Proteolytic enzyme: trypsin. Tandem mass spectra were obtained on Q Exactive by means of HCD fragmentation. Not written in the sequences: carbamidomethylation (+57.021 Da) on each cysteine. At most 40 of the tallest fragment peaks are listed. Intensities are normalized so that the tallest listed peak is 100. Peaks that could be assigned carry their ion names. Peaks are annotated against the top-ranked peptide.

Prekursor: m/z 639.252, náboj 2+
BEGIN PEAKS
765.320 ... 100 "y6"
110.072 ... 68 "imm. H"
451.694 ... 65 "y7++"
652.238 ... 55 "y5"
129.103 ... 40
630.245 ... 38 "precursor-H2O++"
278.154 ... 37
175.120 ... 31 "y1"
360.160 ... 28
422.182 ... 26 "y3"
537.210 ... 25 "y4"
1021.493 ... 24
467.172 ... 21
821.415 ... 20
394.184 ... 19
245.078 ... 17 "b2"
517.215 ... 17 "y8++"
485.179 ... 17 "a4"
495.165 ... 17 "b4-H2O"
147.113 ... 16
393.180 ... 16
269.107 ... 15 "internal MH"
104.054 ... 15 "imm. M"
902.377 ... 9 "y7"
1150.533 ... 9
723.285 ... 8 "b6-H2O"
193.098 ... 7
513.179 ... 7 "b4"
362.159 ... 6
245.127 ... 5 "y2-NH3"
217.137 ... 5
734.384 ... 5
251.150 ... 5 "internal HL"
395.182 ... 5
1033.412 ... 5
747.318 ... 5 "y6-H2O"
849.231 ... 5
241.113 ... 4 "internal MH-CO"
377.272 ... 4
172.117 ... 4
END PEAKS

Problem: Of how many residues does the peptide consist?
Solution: Residues: 10.

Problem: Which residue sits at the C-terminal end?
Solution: R = arginine.

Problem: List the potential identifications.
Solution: EDMHLDDCSR, confident

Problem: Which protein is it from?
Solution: Sarcoplasmic/endoplasmic reticulum calcium ATPase 3 (Atp2a3, Q64518), residues 574 to 583.

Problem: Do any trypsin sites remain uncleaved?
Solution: No site was missed.

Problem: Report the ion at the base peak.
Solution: m/z 765.320 corresponds to y6, i.e. the last 6 residues (LDDCSR), charge 1+.